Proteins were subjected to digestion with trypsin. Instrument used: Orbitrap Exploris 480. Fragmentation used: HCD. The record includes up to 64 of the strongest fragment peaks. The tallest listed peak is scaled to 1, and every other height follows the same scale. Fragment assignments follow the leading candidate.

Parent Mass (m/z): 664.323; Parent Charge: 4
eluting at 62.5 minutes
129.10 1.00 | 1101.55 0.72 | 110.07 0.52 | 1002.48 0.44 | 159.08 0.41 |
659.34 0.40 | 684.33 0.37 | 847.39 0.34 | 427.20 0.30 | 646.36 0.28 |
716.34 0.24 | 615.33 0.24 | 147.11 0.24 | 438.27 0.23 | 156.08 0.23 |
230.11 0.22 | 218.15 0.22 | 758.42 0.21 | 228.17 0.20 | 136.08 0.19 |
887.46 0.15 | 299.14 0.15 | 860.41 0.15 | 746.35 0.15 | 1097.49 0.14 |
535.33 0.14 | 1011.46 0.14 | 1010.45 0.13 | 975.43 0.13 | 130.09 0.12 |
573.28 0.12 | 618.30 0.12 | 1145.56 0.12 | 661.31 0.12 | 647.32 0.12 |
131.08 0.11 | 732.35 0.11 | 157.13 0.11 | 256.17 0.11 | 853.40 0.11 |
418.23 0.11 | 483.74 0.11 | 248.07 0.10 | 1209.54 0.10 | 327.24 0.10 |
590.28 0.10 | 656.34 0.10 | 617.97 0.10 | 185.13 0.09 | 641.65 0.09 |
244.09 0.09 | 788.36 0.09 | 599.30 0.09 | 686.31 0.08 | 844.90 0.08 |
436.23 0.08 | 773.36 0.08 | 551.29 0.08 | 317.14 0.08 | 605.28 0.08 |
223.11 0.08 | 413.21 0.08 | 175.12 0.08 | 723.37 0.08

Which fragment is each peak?
y1 +K (147.11) | y2 +A (218.15) | y4 +AE (418.23) | y6 +GD (590.28) | y7 +A (661.31) | y8 +A (732.35) | y10 +GA (860.41) | y11 +D (975.43) | y13 +PH (1209.54) | y13²⁺ (605.28) | y16²⁺ +HTQ (788.36) | y17²⁺ +L (844.90) | b7 (716.34) | b8 +H (853.40) | b8²⁺ (427.20) | b9²⁺ +L (483.74) | b12²⁺ +LHT (659.34) | b13²⁺ +Q (723.37) | b17³⁺ (617.97) | b18³⁺ +A (641.65) | b22³⁺ (746.35) | y1-H2O (129.10) | y1-NH3 (130.09) | DGA internal (244.09) | ALA internal (256.17) | H immonium (110.07) | b17³⁺ isotope (618.30)

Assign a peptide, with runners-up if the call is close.
KGC[+57.0215]ALADHLLHTQPHDGAAAGDAEAK (0.99)
Probably mixed in: VKVDEVGGEALGR (2+, m/z 664.86): y1 (175.12) | b2 (228.17) | b3 (327.24) | y8 (758.42) | y9 (887.46) | y10 (1002.48) | y11 (1101.55)